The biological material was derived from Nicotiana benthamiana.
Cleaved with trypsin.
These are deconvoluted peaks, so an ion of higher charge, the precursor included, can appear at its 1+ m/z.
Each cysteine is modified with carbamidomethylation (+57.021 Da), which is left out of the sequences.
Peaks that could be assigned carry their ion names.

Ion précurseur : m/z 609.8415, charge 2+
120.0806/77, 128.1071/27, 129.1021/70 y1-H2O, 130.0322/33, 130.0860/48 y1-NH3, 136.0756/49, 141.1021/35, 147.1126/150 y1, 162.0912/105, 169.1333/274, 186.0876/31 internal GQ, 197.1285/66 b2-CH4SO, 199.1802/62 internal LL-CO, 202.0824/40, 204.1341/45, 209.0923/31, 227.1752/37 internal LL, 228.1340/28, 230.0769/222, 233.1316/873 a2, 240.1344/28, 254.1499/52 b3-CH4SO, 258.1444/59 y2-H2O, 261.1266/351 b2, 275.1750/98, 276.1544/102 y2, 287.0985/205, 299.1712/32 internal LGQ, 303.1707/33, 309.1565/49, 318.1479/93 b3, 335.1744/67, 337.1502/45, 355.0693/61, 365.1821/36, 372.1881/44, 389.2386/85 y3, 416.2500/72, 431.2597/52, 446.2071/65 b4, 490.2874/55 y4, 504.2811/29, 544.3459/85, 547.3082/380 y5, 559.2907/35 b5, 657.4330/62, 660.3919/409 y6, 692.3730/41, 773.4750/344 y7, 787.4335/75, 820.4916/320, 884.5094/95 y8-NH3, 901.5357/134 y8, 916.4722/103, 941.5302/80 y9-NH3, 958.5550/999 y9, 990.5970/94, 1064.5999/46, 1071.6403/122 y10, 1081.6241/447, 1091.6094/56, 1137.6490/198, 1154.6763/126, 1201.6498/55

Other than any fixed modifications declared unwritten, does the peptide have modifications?
Yes. On the peptide: oxidation on M1.

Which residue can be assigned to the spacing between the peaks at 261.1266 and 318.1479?
With a residue mass of 57.0215, glycine (G) matches the gap of 57.0213.

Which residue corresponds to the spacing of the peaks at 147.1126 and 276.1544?
The interval measures 129.0418 and matches glutamate (E), residue mass 129.0426.

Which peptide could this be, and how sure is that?
1. M[Oxidation]LGQLLGTLEK - 0.99

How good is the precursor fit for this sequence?
Theoretical m/z = 609.8418, thus error = -0.4 ppm.